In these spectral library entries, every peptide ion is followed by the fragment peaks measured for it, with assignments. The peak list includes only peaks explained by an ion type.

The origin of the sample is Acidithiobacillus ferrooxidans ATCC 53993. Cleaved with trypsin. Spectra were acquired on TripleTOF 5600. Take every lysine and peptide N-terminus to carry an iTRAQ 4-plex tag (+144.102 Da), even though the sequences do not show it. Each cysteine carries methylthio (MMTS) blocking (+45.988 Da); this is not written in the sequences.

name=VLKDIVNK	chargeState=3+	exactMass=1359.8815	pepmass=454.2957
# ProductMz, Height, Ion
145.110, 520, whole tag
216.178, 92, a1+
244.182, 139, b1+
291.216, 560, y1+
315.229, 188, b3++
388.235, 442, y2-NH3+
405.256, 583, y2+
501.310, 395, internal LKD
504.320, 462, y3+
600.378, 468, y4-NH3+
617.411, 279, y4+
714.440, 97, y5-H2O+
732.423, 183, y5+
744.479, 999, b4+
1004.627, 142, y6+
1117.712, 247, y7+
END
Probability correct: 99%

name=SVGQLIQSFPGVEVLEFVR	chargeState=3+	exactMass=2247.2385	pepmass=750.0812
# ProductMz, Height, Ion
101.072, 24, Imm-Q
120.081, 175, Imm-F
145.109, 25, whole tag
155.081, 87, internal PG
175.118, 51, y1+
229.118, 47, internal VE
232.142, 106, b1+
243.135, 47, internal LE
254.150, 105, internal PGV
257.159, 36, y2-NH3+
286.140, 42, internal GVE
303.214, 40, a2+
331.209, 88, b2+
342.201, 37, internal EVL
383.190, 204, internal PGVE
388.228, 193, b3+
390.201, 31, internal LEF
404.232, 33, y3-NH3+
421.251, 110, y3+
482.261, 83, internal PGVEV
488.293, 226, a4+
498.273, 29, b4-H2O+
515.289, 41, y9-H2O++
516.287, 999, b4+
550.295, 84, y4+
595.344, 42, internal PGVEVL
601.375, 180, a5+
612.345, 31, b5-NH3+
629.371, 854, b5+
663.377, 134, y5+
714.463, 43, a6+
742.454, 288, b6+
762.444, 186, y6+
870.513, 107, b7+
873.487, 39, y7-H2O+
891.485, 211, y7+
939.537, 22, b8-H2O+
957.551, 52, b8+
990.554, 81, y8+
1029.569, 25, y9-H2O+
1047.578, 278, y9+
1086.609, 35, b9-H2O+
1127.610, 44, y10-NH3+
1144.631, 849, y10+
1291.699, 51, y11+
1378.726, 91, y12+
1506.775, 39, y13+
END
Probability correct: 99%

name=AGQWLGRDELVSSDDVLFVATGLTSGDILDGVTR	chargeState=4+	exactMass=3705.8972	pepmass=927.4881
# ProductMz, Height, Ion
120.080, 141, Imm-F
401.227, 65, b3+
405.128, 58, internal SSDD
432.253, 362, y4+
559.312, 52, a4+
587.308, 63, b4+
660.365, 98, y6+
700.383, 63, b5+
729.385, 53, y15-H2O++
773.453, 167, y7+
870.454, 62, y8-H2O+
945.510, 185, y9+
1028.551, 61, b8+
1032.535, 214, y10+
1115.557, 61, y11-H2O+
1133.585, 221, y11+
1157.583, 116, b9+
1246.667, 65, y12+
1270.669, 73, b10+
1285.672, 56, y13-H2O+
1303.678, 163, y13+
1369.730, 191, b11+
1404.725, 119, y14+
1457.786, 55, y15-H2O+
1475.761, 74, y15+
1657.862, 129, b31-H2O++
1658.818, 121, b14+
1755.872, 74, b15-H2O+
1773.842, 999, b15+
1854.929, 54, b16-H2O+
1872.941, 347, b16+
1986.009, 216, b17+
2133.087, 63, b18+
END
Probability correct: 99%